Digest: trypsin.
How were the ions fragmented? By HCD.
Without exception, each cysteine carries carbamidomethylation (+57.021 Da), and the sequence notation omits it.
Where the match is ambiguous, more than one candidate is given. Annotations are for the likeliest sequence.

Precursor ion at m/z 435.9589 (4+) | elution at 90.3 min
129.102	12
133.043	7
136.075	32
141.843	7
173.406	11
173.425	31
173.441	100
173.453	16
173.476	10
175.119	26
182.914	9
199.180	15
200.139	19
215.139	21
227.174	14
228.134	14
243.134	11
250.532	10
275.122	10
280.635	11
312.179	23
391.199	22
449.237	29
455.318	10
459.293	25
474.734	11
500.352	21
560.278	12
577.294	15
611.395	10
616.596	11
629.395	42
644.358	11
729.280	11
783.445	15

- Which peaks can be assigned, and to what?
  175.12 [y1 +R] | 312.18 [y2 +H] | 449.24 [y3 +H] | 577.29 [y4 +Q] | 474.73 [y7^2 +EEL] | 228.13 [b2 +NL] | 391.20 [b3 +Y] | 560.28 [y4-NH3] | 280.64 [y4-NH3^2] | 200.14 [a2] | 133.04 [C(cam) immonium] | 136.08 [Y immonium]

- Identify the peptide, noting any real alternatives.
  NLYCELEELQHHR
Probability: 99%

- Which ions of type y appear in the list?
  y1, y2, y3, y4 and y7.